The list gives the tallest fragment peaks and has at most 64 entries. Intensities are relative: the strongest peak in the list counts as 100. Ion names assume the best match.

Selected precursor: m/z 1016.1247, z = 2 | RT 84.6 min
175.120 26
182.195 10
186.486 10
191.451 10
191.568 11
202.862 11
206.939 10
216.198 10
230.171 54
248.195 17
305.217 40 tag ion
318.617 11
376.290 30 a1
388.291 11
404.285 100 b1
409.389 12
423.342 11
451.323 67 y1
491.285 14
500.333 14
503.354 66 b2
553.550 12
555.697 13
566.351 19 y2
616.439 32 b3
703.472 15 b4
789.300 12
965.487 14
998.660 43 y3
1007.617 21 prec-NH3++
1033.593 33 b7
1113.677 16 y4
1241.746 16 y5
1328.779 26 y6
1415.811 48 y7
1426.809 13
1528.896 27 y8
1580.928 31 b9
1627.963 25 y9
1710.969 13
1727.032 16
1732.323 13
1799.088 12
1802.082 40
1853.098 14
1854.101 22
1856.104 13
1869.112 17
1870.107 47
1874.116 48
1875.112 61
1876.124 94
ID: [+304.2071]-VVLSSQDK[+304.2071]DK[+304.2071]
Match confidence: 99%
Chemical formula: C71[13C]21H158N16[15N]6O27
Calculated mass: 2030.2193 Da
Mass error: +7.6 ppm
Intensity explained: 48%
Backbone bonds with an ion: 9 of 9
Protein: BOS complex subunit NOMO1 (Nomo1, Q6GQT9)
Location: 423-432
Observed mass: 2030.235 Da
Order not fixed by the main ion series: none

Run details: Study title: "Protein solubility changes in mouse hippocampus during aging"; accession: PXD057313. Taxonomy: Mus musculus. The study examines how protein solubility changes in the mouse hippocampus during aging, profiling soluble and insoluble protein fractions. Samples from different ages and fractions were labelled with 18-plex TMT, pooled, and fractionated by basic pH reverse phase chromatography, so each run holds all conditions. Proteins were cut into peptides with trypsin. The fragmentation method was HCD, and the measurements were made on Orbitrap Exploris 480.